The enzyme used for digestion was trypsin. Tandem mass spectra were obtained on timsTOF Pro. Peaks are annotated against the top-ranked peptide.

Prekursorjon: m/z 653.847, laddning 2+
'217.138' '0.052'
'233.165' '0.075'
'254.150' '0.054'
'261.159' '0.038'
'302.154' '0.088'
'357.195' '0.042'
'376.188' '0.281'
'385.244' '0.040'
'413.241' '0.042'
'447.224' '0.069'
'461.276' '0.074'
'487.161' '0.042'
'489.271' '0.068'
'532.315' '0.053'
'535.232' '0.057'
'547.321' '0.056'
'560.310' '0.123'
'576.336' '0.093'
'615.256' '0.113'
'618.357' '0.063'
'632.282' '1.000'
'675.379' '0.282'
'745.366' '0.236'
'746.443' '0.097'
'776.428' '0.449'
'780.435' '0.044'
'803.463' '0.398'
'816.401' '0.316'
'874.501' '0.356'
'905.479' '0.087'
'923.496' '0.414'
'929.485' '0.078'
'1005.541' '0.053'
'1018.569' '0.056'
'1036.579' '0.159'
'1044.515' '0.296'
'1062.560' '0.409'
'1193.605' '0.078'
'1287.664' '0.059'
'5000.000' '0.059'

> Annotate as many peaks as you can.
a2 at 217.14, b3 at 302.15, y5 at 576.34, y7 at 746.44, y8 at 803.46, y9 at 874.50, y10 at 1005.54, y11 at 1062.56, y12 at 1193.61

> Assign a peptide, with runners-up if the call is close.
LMGMAGGLTNLTK
Est. probability: 0.99
Likely interfering peptide: GTILFTGATASLR, charge 2, m/z 654.37; its peaks: b4 at 385.24, b5 at 532.32, y5 at 547.32, y6 at 618.36, y7 at 675.38, y8 at 776.43, y9 at 923.50, y10 at 1036.58